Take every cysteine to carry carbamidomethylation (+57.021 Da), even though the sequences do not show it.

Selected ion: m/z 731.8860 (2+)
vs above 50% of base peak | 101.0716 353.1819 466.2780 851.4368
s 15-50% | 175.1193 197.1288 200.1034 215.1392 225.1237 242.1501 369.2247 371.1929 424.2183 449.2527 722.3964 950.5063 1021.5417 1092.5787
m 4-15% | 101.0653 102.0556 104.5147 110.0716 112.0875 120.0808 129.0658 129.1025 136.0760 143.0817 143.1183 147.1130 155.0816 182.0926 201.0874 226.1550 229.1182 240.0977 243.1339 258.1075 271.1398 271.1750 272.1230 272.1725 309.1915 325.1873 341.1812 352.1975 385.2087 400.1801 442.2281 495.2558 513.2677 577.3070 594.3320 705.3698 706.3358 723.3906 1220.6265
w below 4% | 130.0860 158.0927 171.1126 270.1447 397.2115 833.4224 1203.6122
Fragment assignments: 101.0716 (imm. Q); 102.0556 (a1+); 112.0875 (imm. R-NH3); 143.0817 (internal-AA); 143.1183 (internal-AV-CO); 158.0927 (y1-NH3+); 171.1126 (internal-AV); 175.1193 (y1+); 200.1034 (internal-QA); 215.1392 (a2+); 225.1237 (b2-H2O+); 229.1182 (internal-VE); 240.0977 (internal-EQ-H2O); 242.1501 (internal-LQ); 243.1339 (b2+); 258.1075 (internal-EQ); 271.1398 (internal-QAA); 272.1725 (y2+); 352.1975 (y3-NH3+); 353.1819 (b3-H2O+); 369.2247 (y3+); 371.1929 (b3+); 424.2183 (b4-H2O+); 442.2281 (b4+); 449.2527 (y4-NH3+); 466.2780 (y4+); 495.2558 (b5-H2O+); 513.2677 (b5+); 577.3070 (y5-NH3+); 594.3320 (y5+); 705.3698 (y6-NH3+); 722.3964 (y6+); 833.4224 (y7-H2O+); 851.4368 (y7+); 950.5063 (y8+); 1021.5417 (y9+); 1092.5787 (y10+); 1203.6122 (y11-NH3+)
Candidates:
1. ELQAAVEQQPPPR (confident, 99%)
Elemental formula: C63H103N19O21; Calculated mass: 1461.7576 Da; Bonds covered: 11 of 12; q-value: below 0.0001; Taxon: Bordetella bronchiseptica; Observed mass: 1461.757 Da; Order taken from the database: E1-L2

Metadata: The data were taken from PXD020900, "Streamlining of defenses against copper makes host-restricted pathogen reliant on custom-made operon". The sample is from Bordetella bronchiseptica. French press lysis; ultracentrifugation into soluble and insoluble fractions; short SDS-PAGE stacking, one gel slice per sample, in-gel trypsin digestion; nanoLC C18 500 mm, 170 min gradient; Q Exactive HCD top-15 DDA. Experimental condition: material: cells; medium: Stainer-Scholte medium. Proteins were subjected to digestion with trypsin. Instrument = Q Exactive.